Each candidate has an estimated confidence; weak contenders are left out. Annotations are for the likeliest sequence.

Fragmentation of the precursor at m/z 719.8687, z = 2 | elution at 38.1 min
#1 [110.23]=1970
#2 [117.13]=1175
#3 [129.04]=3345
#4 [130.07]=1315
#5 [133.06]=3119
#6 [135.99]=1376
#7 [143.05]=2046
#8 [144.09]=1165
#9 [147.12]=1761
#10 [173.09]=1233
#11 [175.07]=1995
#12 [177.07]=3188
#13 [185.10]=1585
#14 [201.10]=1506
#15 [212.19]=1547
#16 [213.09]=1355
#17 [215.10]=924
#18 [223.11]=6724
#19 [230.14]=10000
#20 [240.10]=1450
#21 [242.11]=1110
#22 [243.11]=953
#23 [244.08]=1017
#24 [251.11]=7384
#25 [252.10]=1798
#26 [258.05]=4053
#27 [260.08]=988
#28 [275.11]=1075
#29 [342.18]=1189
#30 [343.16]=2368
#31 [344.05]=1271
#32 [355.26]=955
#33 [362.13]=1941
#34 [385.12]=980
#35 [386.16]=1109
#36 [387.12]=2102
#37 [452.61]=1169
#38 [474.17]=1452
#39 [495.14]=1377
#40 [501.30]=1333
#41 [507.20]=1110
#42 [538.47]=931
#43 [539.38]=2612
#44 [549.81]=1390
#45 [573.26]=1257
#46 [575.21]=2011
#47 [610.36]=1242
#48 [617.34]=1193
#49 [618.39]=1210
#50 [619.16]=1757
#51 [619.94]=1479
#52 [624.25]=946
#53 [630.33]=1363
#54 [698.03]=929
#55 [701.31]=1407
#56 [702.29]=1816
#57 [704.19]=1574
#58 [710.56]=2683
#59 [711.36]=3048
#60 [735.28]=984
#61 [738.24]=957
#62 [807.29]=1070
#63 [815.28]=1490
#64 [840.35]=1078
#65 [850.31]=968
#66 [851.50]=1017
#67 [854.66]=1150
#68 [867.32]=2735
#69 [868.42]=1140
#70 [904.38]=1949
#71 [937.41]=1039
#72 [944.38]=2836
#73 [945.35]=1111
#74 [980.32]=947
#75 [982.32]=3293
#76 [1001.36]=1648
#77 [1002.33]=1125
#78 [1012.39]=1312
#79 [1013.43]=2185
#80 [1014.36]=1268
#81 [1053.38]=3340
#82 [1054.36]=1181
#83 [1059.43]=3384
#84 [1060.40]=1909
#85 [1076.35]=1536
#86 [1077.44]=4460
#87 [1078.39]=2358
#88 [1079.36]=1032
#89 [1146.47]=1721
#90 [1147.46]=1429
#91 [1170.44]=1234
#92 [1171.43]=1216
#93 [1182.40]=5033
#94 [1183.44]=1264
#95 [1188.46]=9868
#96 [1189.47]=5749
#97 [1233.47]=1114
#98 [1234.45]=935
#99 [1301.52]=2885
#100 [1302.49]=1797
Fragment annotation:
1188.46,y(10)
251.11,b(2)
223.11,a(2)
1189.47,y(10) isotope
1059.43,y(9)
1301.52,y(11)
944.38,y(8)
175.07,y(1)
362.13,b(3)-H2O
1060.40,y(9) isotope
1302.49,y(11) isotope
815.28,y(7)
701.31,y(6)
495.14,b(4)
630.33,y(5)
1170.44,y(10)-H2O
945.35,y(8) isotope
738.24,b(6)
624.25,b(5)
Top candidate: HLEDENATLLQR
Est. probability: 99%
Modifications: none; Molecular formula: C60H99N19O22; Precursor error: +1.1 ppm; Matched intensity: 28%; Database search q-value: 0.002; Precursor neutral mass: 1437.723 Da

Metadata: Sample: Exaiptasia diaphana. Conditions of this sample: material: host tissue fraction (symbionts removed). Peptides were produced with trypsin as the protease. The fragmentation method was HCD, and the measurements were made on Orbitrap Fusion Lumos. Low-resolution MS/MS; allow 0.5 m/z on fragment masses.